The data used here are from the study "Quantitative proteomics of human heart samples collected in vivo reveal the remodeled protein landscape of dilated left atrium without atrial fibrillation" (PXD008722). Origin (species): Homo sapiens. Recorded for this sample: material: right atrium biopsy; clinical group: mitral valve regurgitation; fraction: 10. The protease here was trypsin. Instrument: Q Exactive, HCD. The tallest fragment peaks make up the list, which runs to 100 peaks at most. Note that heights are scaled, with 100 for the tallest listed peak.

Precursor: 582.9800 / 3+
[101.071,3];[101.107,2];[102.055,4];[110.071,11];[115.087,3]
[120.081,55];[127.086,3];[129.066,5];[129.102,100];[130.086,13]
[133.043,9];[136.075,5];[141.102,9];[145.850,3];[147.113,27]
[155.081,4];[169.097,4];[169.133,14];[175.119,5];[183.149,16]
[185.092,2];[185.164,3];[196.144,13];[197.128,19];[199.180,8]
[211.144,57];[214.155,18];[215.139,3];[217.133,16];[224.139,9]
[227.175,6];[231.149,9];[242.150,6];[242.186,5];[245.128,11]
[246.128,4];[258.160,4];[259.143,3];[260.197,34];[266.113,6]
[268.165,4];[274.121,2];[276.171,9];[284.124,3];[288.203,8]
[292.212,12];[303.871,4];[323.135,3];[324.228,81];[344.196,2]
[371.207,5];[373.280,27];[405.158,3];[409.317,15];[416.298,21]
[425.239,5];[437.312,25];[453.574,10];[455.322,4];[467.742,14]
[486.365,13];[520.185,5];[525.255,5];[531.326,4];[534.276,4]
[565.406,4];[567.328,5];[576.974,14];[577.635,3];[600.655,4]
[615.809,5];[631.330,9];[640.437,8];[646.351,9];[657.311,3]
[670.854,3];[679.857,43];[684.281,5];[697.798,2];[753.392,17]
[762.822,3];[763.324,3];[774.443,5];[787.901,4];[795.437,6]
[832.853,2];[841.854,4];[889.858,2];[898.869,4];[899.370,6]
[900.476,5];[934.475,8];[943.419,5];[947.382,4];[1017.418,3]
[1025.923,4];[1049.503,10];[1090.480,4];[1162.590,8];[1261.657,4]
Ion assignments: y1 +K at 147.11 | y3 +LR at 416.30 | y4 +D at 531.33 | y5 +D at 646.35 | y6 +K at 774.44 | y7 +C[Carbamidomethyl] at 934.48 | y7^2+ at 467.74 | y8 +D at 1049.50 | y8^2+ at 525.26 | y9 +L at 1162.59 | y10 +V at 1261.66 | y10^2+ at 631.33 | y11^2+ +P at 679.86 | y11^3+ at 453.57 | y12^2+ +F at 753.39 | b2 +QI at 242.15 | y1-H2O at 129.10 | y1-NH3 at 130.09 | y11-H2O^2+ at 670.85 | b2-H2O at 224.14 | b3-H2O at 371.21 | b5-H2O at 567.33 | b7-H2O at 795.44 | b11-H2O^2+ at 657.31 | a1 at 101.07 | a2 at 214.16 | prec-H2O^3+ at 576.97 | internal FPV at 344.20 | internal PVLD at 425.24 | imm. K at 101.11 | imm. F at 120.08 | imm. C(cam) at 133.04
Leading candidate: QIFPVLDC[Carbamidomethyl]KDDLRK 98%
Modified residues: carbamidomethylation on C8
Formula: C77H127N21O23S
Calculated mass: 1745.9134 Da
Precursor error: +2.7 ppm
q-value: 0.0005